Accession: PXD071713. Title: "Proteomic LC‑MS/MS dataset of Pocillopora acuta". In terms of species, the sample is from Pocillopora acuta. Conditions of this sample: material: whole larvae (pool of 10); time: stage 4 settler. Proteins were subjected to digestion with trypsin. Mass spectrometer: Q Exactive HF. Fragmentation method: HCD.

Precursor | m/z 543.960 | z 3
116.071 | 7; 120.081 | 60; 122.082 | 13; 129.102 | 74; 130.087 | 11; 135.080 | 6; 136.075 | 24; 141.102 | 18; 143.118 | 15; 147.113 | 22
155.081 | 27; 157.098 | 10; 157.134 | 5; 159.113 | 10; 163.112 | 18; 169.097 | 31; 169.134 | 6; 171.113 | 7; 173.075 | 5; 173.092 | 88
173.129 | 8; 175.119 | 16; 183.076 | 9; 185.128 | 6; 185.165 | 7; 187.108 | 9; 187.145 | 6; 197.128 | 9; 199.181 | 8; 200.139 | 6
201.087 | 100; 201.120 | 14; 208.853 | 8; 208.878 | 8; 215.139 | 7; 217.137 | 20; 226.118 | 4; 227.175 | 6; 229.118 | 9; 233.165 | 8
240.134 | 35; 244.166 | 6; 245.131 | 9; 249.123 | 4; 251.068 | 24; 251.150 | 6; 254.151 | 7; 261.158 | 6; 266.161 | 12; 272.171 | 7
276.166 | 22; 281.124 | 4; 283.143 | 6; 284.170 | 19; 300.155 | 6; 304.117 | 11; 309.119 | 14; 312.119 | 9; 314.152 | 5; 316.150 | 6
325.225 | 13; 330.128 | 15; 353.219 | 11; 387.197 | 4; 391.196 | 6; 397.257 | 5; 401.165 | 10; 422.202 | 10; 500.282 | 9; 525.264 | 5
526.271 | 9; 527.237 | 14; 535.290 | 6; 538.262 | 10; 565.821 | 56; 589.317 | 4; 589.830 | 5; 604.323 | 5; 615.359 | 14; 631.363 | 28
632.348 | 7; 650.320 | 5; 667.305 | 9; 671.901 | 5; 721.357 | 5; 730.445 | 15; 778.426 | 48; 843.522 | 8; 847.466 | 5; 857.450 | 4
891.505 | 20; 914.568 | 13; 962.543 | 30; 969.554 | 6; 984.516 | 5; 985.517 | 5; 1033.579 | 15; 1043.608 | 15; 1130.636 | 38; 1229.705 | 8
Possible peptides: {"AEEAVPAAIFSFLHK": "99%"}
Modified residues: none
Molecular formula: C77H116N18O21
Theoretical neutral mass: 1628.8562 Da
Intensity explained: 60%
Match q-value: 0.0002
Measured neutral mass: 1628.858 Da
Identified fragments:
y1: 147.113
y2: 284.170
y3: 397.257
y5: 631.363
y6: 778.426
y7: 891.505
y8: 962.543
y9: 1033.579
y10: 1130.636
y10++: 565.821
y11: 1229.705
y11++: 615.359
b2: 201.087
b3: 330.128
b4: 401.165
y1-H2O: 129.102
y1-NH3: 130.087
y2-H2O: 266.161
b2-H2O: 183.076
b3-H2O: 312.119
b7-H2O: 650.320
b8-H2O: 721.357
a2: 173.092
int PA-CO: 141.102
int AV-CO: 143.118
int AI-CO: 157.134
int PA: 169.097
int VP-CO: 169.134
int AV: 171.113
int AI: 185.128
int VP: 197.128
int IF-CO: 233.165
int PAA: 240.134
int LH: 251.150
int IF: 261.158
int EAV: 300.155
int PAAI: 353.219
imm(F): 120.081